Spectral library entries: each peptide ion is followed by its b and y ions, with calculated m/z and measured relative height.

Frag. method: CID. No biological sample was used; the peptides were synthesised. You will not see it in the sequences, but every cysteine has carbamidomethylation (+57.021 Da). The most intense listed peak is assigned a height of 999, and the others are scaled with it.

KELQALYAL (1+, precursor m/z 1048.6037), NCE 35
366.202 3 y3
371.229 35 b3
479.286 4 y4
499.287 39 b4
550.324 2 y5
570.325 87 b5
678.382 22 y6
683.409 374 b6
791.466 17 y7
846.472 836 b7
917.509 999 b8
920.509 4 y8

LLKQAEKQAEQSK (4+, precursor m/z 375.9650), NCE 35
147.113 3 y1
178.139 1 b3++
181.605 3 y3++
227.175 46 b2
234.145 14 y2
242.168 14 b4++
271.173 1 b7+++
273.484 1 y7+++
277.687 6 b5++
281.645 3 y5++
313.859 5 b8+++
337.538 12 b9+++
340.177 10 y9+++
342.208 7 b6++
345.674 34 y6++
355.270 5 b3
362.203 38 y3
380.552 3 b10+++
382.863 1 y10+++
406.255 4 b7++
409.722 24 y7++
425.561 4 y11+++
463.256 999 y12+++
470.285 13 b8++
474.243 15 y8++
483.329 6 b4
491.246 12 y4
505.803 19 b9++
509.762 46 y9++
554.366 2 b5
562.283 12 y5
570.325 18 b10++
573.791 53 y10++
634.354 5 b11++
637.839 3 y11++
677.870 1 b12++
683.409 3 b6
690.342 4 y6
811.504 1 b7
818.437 1 y7

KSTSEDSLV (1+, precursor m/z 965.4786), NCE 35
317.182 7 b3
318.202 3 y3
404.214 9 b4
433.229 27 y4
533.257 83 b5
562.272 12 y5
648.284 399 b6
649.304 47 y6
735.316 145 b7
750.352 33 y7
837.384 34 y8
848.400 999 b8